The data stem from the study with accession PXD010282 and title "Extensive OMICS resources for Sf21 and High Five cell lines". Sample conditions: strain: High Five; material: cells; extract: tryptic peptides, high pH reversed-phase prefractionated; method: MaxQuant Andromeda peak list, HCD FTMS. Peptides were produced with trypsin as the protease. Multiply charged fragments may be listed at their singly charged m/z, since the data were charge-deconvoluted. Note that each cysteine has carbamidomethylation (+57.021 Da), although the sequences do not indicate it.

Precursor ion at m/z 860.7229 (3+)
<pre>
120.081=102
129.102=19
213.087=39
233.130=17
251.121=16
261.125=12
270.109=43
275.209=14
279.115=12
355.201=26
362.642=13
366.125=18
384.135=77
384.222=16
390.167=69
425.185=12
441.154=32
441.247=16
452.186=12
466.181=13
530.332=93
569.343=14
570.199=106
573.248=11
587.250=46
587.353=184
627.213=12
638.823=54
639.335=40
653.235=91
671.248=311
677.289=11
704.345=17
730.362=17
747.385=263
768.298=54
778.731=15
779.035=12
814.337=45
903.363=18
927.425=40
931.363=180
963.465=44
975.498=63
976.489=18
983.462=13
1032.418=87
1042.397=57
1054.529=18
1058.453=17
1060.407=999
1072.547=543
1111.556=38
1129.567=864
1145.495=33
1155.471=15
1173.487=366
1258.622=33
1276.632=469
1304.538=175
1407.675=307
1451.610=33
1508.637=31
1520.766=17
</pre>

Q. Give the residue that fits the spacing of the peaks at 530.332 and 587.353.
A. Peak-to-peak difference 57.021; matches glycine (G), residue mass 57.021.

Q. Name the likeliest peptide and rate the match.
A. DMHGETPYEIMFGPDICGPGTKK
Certainty: almost certain, 99%

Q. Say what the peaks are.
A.
  275.21 y2
  530.33 y5
  587.35 y6
  747.39 y7
  975.50 y9
  1072.55 y10
  1129.57 y11
  1276.63 y12
  638.82 y12^2+
  1407.68 y13
  704.35 y13^2+
  1520.77 y14
  384.14 b3
  441.15 b4
  570.20 b5
  671.25 b6
  768.30 b7
  931.36 b8
  466.18 b8^2+
  1060.41 b9
  1173.49 b10
  587.25 b10^2+
  1304.54 b11
  1451.61 b12
  1508.64 b13
  129.10 y1-18
  569.34 y6-18
  730.36 y7-17
  1054.53 y10-18
  1111.56 y11-18
  1258.62 y12-18
  366.13 b3-18
  653.24 b6-18
  1042.40 b9-18
  1155.47 b10-18
  903.36 a8
  1032.42 a9
  1145.50 a10
  213.09 int. PD
  233.13 int. PY-28
  251.12 int. MF-28
  261.13 int. PY
  270.11 int. GPD
  279.12 int. MF
  390.17 int. PYE
  120.08 imm(F)

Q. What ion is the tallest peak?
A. m/z 1060.407: b9, the first 9 residues (DMHGETPYE), charge 1+.